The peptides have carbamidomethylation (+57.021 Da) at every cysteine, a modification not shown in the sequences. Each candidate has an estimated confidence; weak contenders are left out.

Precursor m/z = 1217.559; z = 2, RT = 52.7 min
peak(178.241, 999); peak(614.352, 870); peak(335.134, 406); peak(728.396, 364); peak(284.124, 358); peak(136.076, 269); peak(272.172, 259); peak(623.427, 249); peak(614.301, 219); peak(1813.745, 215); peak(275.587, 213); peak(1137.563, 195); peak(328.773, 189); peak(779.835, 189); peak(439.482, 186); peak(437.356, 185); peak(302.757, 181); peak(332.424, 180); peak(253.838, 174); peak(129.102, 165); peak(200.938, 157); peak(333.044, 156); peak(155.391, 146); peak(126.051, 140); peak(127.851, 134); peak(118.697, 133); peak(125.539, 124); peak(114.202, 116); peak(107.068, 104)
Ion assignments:
614.352  y6+
728.396  y7+
335.134  b3+
129.102  y1-H2O+
284.124  internal PGE
136.076  immonium Y
ID: YGNLFDM[Oxidation]YEEITDVNPGELAK (prob. 60%)

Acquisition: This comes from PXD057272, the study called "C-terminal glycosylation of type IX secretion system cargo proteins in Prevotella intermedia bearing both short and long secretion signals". The material is from Prevotella intermedia ATCC 25611 = DSM 20706. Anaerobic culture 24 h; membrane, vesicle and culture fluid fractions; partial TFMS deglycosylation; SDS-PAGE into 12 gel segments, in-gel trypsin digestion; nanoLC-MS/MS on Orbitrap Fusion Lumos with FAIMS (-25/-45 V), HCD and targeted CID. Recorded for this sample: strain: ATCC 25611; medium: brain-heart infusion and tryptic soy broth with hemin, vitamin K and cysteine; time: 24 h growth. The peptides come from proteins digested with trypsin. The mass spectrometer was Orbitrap Fusion Lumos.